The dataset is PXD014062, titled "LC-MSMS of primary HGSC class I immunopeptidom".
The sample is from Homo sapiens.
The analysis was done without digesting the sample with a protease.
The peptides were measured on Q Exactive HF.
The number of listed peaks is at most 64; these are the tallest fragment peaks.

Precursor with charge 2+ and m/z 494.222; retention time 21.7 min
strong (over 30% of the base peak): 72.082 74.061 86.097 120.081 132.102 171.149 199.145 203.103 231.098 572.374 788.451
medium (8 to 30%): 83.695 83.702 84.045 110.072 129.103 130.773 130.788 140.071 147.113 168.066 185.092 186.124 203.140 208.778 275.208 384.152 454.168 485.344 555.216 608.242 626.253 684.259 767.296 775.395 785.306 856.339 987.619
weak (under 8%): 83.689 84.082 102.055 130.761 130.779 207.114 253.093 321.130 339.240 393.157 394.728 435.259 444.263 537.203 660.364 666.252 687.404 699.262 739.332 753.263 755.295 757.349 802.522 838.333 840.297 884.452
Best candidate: TESNHDTAL, 99%
Formula: C39H62N12O18 | Monoisotopic mass: 986.4305 Da | Intensity explained: 38% | Backbone bonds with an ion: 4 of 8 | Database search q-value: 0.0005
Peak labels:
m/z 132.102: y1
m/z 203.140: y2
m/z 757.349: y7
m/z 231.098: b2
m/z 684.259: b6
m/z 785.306: b7
m/z 393.157: b7²⁺
m/z 856.339: b8
m/z 739.332: y7-H2O
m/z 666.252: b6-H2O
m/z 767.296: b7-H2O
m/z 384.152: b7-H2O²⁺
m/z 838.333: b8-H2O
m/z 74.061: a1
m/z 203.103: a2
m/z 454.168: internal SNHD
m/z 84.045: Imm-E-H2O
m/z 86.097: Imm-L/I
m/z 102.055: Imm-E
m/z 110.072: Imm-H
Likely co-fragmented peptide: VVTDSPIKK, charge 2, m/z 493.80; its peaks: y1 147.113, b2 199.145, y2 275.208, y4 485.344, y5 572.374, y6 687.404, y7 788.451